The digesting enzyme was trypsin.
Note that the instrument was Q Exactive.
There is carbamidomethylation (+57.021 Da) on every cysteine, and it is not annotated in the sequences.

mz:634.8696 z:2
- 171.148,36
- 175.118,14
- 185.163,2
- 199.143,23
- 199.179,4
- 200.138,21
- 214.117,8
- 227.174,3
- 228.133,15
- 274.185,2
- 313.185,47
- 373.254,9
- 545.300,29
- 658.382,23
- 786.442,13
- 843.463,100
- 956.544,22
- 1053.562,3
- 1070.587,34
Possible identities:
1. VVNLGQLGDVVR (very high, 99%)
PTMs: none | Molecular formula: C55H97N17O17 | Precursor mass error: -0.1 ppm | Cleavages seen: 9 of 11 | Neutral mass: 1267.725 Da | Stretches of unproven order: G8-D9
Peak identities: 171.148 [a2] | 175.118 [y1] | 199.143 [b2] | 200.138 [internal NL-CO] | 214.117 [internal VN] | 228.133 [internal NL] | 274.185 [y2] | 313.185 [b3] | 373.254 [y3] | 545.300 [y5] | 658.382 [y6] | 786.442 [y7] | 843.463 [y8] | 956.544 [y9] | 1053.562 [y10-NH3] | 1070.587 [y10]